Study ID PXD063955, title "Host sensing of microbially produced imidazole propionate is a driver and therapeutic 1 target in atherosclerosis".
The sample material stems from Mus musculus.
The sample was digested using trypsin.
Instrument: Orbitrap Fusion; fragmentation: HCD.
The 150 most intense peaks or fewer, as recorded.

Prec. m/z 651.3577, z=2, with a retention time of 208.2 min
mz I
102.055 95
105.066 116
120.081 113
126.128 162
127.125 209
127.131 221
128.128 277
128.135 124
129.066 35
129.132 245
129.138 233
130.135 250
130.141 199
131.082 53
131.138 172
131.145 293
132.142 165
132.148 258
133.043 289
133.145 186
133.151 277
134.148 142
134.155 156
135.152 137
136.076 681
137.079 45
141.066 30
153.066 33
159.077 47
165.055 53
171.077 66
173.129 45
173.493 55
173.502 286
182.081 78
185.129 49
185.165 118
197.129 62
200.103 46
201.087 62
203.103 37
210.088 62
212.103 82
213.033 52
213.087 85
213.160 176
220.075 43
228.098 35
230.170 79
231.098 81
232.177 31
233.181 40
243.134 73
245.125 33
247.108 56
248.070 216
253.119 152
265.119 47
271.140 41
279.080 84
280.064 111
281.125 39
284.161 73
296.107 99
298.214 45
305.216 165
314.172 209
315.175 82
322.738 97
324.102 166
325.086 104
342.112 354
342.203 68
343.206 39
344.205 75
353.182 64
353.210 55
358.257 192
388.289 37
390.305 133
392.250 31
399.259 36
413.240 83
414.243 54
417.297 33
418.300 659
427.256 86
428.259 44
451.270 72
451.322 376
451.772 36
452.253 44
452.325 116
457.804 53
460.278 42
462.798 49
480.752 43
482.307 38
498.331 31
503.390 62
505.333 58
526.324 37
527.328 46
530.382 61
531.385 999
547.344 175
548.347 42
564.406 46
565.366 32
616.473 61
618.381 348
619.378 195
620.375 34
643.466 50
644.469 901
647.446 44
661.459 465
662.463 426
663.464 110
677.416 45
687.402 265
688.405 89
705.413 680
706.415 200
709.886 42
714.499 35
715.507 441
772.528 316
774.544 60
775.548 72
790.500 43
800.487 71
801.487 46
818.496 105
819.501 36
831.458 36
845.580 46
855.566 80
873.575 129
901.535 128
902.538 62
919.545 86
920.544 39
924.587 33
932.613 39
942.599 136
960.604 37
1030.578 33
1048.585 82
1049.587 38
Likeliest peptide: [+304.2071]-LIIAGTSC[+57.0215]Y [99%]
Precursor error: -1.0 ppm | Measured neutral mass: 1300.701 Da
Marked peaks:
126.128 → reporter
127.125 → reporter
127.131 → reporter
128.128 → reporter
128.135 → reporter
129.132 → reporter
129.138 → reporter
130.135 → reporter
130.141 → reporter
131.138 → reporter
131.145 → reporter
132.142 → reporter
132.148 → reporter
133.043 → imm C(cam)
133.145 → reporter
133.151 → reporter
134.148 → reporter
134.155 → reporter
135.152 → reporter
136.076 → imm Y
137.079 → imm Y M+1
182.081 → y1+
298.214 → internal IIA
305.216 → tag ion
324.102 → y2-H2O+
342.112 → y2+
390.305 → a1+
418.300 → b1+
503.390 → a2+
531.385 → b2+
616.473 → a3+
644.469 → b3+
715.507 → b4+
772.528 → b5+
845.580 → a6+
855.566 → b6-H2O+
873.575 → b6+
932.613 → a7+
942.599 → b7-H2O+
960.604 → b7+